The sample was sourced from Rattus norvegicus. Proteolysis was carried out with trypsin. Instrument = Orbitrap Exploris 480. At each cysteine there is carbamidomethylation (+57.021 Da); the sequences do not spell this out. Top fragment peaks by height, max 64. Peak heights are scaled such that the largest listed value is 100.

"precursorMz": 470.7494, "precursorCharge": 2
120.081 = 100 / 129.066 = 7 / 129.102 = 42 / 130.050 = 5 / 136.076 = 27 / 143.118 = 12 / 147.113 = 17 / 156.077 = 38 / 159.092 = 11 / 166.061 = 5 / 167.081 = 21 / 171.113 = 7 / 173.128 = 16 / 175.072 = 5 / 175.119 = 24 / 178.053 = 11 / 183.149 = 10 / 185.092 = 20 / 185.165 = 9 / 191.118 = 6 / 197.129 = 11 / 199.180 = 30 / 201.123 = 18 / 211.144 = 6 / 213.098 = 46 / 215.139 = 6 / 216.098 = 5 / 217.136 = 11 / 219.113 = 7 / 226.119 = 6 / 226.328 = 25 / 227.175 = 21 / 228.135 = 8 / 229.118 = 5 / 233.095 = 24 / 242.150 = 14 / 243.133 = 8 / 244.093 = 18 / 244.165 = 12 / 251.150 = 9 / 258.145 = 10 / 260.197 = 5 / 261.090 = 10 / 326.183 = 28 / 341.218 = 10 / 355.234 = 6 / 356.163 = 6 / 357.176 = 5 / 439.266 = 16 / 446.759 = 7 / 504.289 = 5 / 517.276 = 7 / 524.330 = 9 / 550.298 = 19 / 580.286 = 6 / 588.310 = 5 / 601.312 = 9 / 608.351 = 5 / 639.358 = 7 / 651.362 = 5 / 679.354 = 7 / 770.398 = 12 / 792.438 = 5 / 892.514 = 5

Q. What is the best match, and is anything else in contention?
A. EMLQLLGH - confident

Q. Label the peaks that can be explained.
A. y1 = 156.077 | y2 = 213.098 | a2 = 233.095 | b2 = 261.090 | y3 = 326.183 | internal LQL = 355.234 | b3-18 = 356.163 | y4 = 439.266 | y5-17 = 550.298

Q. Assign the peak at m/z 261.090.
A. Peak m/z 261.090 -> b2: the first 2 residues (EM), charge 1+.

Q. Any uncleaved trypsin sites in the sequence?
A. Zero missed sites.

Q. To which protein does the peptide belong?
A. NADPH:adrenodoxin oxidoreductase, mitochondrial (Fdxr, P56522), residues 487 to 494.